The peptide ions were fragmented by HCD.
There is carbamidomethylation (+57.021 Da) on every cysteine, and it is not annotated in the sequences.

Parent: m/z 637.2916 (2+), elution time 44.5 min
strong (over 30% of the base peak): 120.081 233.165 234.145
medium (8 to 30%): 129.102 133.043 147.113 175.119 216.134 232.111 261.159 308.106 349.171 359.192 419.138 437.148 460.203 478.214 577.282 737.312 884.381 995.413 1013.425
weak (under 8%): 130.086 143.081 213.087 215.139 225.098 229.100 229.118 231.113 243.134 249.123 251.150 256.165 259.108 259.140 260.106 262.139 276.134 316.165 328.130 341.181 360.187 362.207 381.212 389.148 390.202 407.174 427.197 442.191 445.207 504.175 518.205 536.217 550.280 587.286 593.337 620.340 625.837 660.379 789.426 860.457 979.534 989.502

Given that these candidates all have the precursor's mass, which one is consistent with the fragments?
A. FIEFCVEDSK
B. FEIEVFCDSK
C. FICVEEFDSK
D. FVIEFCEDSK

Answer: A
Matched b and y ion counts: 10 for A, 5 for B, 6 for C and 4 for D.

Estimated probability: 0.99
Matched peaks: a2+ (233.165), F immonium (120.081), y2+ (234.145), y8+ (1013.425), b2+ (261.159), y4+ (478.214), y7+ (884.381), internal EFC-H2O (419.138), y3+ (349.171), internal EFC (437.148), y5+ (577.282), y1-H2O+ (129.102), y6+ (737.312), y1+ (147.113), y4-H2O+ (460.203), C(cam) immonium (133.043), internal FC (308.106), internal CV-CO (232.111), y2-H2O+ (216.134), y8-H2O+ (995.413), y1-NH3+ (130.086), internal IE (243.134), internal CV (260.106), internal CVED (504.175), b3+ (390.202), internal CVE (389.148), internal IE-CO (215.139), internal FCV (407.174), internal EFCV (536.217), a3+ (362.207), internal VE (229.118)